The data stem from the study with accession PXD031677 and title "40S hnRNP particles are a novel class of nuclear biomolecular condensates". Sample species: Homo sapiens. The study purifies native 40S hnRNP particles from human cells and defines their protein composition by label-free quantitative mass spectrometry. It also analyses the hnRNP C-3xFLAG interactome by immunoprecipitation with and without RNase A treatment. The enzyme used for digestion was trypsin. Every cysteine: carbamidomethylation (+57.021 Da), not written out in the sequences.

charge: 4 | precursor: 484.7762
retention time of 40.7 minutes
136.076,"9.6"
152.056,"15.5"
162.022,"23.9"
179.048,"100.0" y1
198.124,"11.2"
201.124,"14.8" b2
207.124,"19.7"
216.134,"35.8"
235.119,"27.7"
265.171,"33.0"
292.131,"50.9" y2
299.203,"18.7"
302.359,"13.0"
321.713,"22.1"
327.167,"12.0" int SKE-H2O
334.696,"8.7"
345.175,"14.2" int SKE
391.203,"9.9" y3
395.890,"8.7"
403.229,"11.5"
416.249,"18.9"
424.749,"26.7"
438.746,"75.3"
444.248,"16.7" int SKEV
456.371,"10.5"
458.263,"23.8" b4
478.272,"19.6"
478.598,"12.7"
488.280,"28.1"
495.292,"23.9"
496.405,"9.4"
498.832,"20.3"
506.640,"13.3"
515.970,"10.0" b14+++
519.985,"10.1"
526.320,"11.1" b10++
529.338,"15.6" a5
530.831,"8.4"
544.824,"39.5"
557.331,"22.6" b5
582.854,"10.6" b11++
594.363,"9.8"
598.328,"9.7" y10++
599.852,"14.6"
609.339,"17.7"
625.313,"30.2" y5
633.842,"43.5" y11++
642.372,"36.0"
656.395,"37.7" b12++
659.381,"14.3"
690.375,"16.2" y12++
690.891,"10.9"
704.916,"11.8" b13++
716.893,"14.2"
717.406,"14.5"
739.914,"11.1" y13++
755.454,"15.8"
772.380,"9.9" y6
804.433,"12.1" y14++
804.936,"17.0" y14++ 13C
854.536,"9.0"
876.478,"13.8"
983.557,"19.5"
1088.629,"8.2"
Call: ISKEVLAGRPLFPHVLC - high
Modifications: only the fixed ones
Theoretical neutral mass: 1935.0764 Da
Precursor mass error: -0.4 ppm
Intensity explained: 40%
Cleavages seen: 13 of 16
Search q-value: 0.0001
Protein: Heterogeneous nuclear ribonucleoprotein U (HNRNPU, Q00839)
Protein positions: 434-450
Protein's organism: Homo sapiens
Specificity: one end was not made by the enzyme